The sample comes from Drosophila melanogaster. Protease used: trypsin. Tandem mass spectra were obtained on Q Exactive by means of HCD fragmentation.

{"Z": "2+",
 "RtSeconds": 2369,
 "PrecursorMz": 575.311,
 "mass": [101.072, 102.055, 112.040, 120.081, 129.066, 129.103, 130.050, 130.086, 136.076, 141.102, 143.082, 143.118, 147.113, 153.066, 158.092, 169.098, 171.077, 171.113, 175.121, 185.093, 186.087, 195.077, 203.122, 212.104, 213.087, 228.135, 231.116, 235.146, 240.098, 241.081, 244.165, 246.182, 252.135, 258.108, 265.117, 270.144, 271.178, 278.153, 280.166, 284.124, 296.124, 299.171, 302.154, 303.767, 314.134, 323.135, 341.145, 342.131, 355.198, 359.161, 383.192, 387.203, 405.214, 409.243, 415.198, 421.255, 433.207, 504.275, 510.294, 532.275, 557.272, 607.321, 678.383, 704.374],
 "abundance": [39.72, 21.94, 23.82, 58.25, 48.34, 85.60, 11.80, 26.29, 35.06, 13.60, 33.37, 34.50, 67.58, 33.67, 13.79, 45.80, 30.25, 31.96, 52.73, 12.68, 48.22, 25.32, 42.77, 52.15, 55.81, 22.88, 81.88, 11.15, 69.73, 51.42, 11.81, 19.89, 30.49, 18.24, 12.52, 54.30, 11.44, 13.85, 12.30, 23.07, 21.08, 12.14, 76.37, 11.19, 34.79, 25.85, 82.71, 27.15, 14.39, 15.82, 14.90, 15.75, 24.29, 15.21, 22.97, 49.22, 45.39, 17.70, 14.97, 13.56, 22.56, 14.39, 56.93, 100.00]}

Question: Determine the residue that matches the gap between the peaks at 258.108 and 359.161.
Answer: The gap equals 101.053 and corresponds to threonine (T), which has a residue mass of 101.048.

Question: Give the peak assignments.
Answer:
y1 +K: 147.113
y2 +V: 246.182
y3 +Y: 409.243
y4 +T: 510.294
y6 +PA: 678.383
b1 +(+42.01)-S: 130.050
b2 +Q: 258.108
b3 +T: 359.161
y1-H2O: 129.103
y1-NH3: 130.086
b2-H2O: 240.098
b2-NH3: 241.081
b3-H2O: 341.145
b3-NH3: 342.131
a1: 102.055
internal PAT-H2O: 252.135
internal PAT: 270.144
internal PATY: 433.207
internal PATYV: 532.275
imm(Q): 101.072
imm(Y): 136.076

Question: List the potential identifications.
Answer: (+42.01)-SQTLPATYVK (firm)

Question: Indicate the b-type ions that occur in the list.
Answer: b1, b2 and b3.

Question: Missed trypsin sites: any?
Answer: It has none.